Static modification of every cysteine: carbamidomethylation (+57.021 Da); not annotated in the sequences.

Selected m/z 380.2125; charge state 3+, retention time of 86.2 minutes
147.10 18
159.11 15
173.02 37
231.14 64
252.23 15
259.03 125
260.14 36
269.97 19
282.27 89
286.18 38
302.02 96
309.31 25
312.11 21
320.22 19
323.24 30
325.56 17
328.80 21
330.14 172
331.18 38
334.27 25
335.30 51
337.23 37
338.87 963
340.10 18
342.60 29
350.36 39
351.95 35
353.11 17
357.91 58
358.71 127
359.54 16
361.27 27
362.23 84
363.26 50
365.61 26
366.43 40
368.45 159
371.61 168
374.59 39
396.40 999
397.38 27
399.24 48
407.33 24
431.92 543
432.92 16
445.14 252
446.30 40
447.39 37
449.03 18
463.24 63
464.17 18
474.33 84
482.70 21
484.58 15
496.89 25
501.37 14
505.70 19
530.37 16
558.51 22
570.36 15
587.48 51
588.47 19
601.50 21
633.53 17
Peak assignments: {"407.33": "y3+ +FIK", "282.27": "y4++ +R", "338.87": "y5++ +L", "396.40": "y6++ +D", "431.92": "y7++ +A", "463.24": "b4+", "330.14": "b3-H2O+", "445.14": "b4-H2O+", "446.30": "b4-H2O+ isotope", "464.17": "b4+ isotope"}
Ranking:
1. EFADLRFIK (confidence 0.99)
Mass error: -2.3 ppm
Matched intensity: 59%
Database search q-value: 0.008
Source protein: Proline--tRNA ligase (proS, O31755)
Protein's organism: Bacillus subtilis
Observed mass: 1137.616 Da

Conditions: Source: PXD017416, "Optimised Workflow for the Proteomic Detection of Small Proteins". The biological material was derived from Bacillus subtilis subsp. subtilis str. 168. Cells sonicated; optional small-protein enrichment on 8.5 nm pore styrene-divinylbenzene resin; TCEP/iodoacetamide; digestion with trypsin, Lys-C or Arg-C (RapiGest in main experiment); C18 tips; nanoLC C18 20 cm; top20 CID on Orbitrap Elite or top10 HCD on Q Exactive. Sample conditions: strain: 168 trp+; material: cells; extract: Lys-C digest; method: LTQ Orbitrap Elite, CID. Proteins were proteolysed with trypsin. Ion dissociation was performed by CID. Expect fragment mass errors of up to 0.5 m/z.